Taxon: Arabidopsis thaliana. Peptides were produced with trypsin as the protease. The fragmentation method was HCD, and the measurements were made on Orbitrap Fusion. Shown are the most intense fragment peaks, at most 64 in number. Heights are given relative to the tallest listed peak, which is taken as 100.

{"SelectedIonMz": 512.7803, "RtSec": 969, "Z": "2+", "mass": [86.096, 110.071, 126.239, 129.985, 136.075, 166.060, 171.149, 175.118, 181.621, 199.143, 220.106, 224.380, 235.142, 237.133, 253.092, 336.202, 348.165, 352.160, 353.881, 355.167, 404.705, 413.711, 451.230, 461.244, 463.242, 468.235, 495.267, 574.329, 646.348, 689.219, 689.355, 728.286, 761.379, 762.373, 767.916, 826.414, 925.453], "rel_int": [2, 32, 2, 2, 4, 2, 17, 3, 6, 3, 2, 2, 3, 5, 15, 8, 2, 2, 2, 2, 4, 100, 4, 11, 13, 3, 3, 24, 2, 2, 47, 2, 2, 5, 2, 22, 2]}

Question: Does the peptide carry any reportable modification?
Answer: No, nothing to report.

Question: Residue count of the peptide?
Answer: 9 amino acid residues.

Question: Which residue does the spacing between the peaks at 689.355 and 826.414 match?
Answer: The gap equals 137.059 and corresponds to histidine (H), which has a residue mass of 137.059.

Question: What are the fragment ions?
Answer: y7^2 at 413.711, y6 at 689.355, Imm-H at 110.071, y5 at 574.329, y7 at 826.414, a2 at 171.149, internal HD at 253.092, y8^2 at 463.242, y4 at 461.244, b3 at 336.202, internal VH at 237.133, b4 at 451.230, y7-H2O^2 at 404.705, b2 at 199.143, y1 at 175.118, internal VHD at 352.160, Imm-L/I at 86.096

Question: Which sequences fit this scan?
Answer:
- VVHDLAQSR: 0.99